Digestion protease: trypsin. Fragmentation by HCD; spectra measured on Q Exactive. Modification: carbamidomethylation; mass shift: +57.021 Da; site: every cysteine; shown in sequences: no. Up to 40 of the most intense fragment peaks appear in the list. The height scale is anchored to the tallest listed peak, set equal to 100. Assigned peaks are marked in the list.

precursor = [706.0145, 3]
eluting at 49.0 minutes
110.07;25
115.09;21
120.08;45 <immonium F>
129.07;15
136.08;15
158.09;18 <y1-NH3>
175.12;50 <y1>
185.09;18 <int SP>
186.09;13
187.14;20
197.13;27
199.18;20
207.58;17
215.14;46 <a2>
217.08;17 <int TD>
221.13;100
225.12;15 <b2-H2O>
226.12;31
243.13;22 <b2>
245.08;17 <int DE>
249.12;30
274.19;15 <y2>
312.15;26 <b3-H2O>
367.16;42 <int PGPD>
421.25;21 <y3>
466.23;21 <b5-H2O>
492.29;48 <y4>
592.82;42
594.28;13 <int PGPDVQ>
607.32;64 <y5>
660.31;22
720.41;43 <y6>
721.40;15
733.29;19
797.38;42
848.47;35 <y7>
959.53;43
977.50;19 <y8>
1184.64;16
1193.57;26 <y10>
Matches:
1. EISPGPDVQTDEQLDAFVR (confident)
Modified residues: none; Theoretical neutral mass: 2115.0120 Da; Cleavages seen: 10 of 18; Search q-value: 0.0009; Order taken from the database: E1-I2, S3-Q9, T10-D11